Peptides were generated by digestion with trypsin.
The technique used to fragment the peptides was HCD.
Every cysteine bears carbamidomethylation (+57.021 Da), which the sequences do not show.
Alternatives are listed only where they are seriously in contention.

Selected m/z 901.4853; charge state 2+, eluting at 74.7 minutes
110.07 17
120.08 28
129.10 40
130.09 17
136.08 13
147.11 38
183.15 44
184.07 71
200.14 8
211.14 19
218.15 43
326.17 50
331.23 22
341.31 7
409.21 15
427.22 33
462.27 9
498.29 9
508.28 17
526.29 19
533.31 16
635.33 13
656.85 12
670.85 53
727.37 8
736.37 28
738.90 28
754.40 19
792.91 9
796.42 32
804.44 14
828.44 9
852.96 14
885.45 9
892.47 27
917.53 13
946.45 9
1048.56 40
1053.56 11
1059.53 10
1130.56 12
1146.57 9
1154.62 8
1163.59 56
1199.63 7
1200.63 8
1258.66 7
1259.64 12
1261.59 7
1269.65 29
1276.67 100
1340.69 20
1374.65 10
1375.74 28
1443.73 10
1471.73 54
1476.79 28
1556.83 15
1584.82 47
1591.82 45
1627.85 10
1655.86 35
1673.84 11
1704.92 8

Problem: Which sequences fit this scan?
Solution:
- PLDTVLDMLRDAMLAK 0.90

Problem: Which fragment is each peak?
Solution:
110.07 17 unknown
120.08 28 unknown
129.10 40 y1-H2O
130.09 17 y1-NH3
136.08 13 unknown
147.11 38 y1
183.15 44 a2
184.07 71 unknown
200.14 8 y2-H2O
211.14 19 b2
218.15 43 y2
326.17 50 b3
331.23 22 y3
341.31 7 unknown
409.21 15 b4-H2O
427.22 33 b4
462.27 9 y4
498.29 9 a5
508.28 17 b5-H2O
526.29 19 b5
533.31 16 y5
635.33 13 b11++
656.85 12 unknown
670.85 53 b12++
727.37 8 b13-H2O++
736.37 28 b13++
738.90 28 y13++
754.40 19 b7
792.91 9 b14++
796.42 32 y14++
804.44 14 y7
828.44 9 b15++
852.96 14 y15++
885.45 9 b8
892.47 27 precursor-H2O++
917.53 13 y8
946.45 9 unknown
1048.56 40 y9
1053.56 11 unknown
1059.53 10 unknown
1130.56 12 unknown
1146.57 9 y10-NH3
1154.62 8 b10
1163.59 56 y10
1199.63 7 unknown
1200.63 8 unknown
1258.66 7 y11-H2O
1259.64 12 y11-NH3
1261.59 7 unknown
1269.65 29 b11
1276.67 100 y11
1340.69 20 b12
1374.65 10 unknown
1375.74 28 y12
1443.73 10 a13
1471.73 54 b13
1476.79 28 y13
1556.83 15 unknown
1584.82 47 b14
1591.82 45 y14
1627.85 10 a15
1655.86 35 b15
1673.84 11 unknown
1704.92 8 y15